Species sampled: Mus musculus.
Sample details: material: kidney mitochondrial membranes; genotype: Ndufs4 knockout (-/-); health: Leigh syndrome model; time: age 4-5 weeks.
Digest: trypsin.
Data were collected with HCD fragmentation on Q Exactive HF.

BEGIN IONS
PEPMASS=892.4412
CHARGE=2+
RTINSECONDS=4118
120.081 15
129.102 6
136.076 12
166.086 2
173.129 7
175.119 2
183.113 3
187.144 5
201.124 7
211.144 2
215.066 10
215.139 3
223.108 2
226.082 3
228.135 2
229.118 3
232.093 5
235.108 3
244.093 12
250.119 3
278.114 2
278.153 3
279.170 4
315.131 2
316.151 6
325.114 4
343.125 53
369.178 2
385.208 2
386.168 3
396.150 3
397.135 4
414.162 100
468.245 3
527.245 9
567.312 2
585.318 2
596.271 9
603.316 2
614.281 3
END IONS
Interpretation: TVDIGVVTAEDALNYGF (confidence 0.85)
Modified residues: none; Chemical formula: C80H122N18O28; Theoretical neutral mass: 1782.8676 Da; Precursor error: +0.1 ppm; Matched intensity: 23%; Organism: Mus musculus; Observed mass: 1782.868 Da; Residues whose order the peaks leave open: T1-V2, I4-V6, V7-N14
Annotated peaks:
120.081	F immonium
136.076	Y immonium
166.086	y1
173.129	a2
183.113	b2-18
201.124	b2
223.108	y2
316.151	b3
385.208	int VDIG
386.168	y3
468.245	b5-18
567.312	b6-18
585.318	b6
596.271	y5-17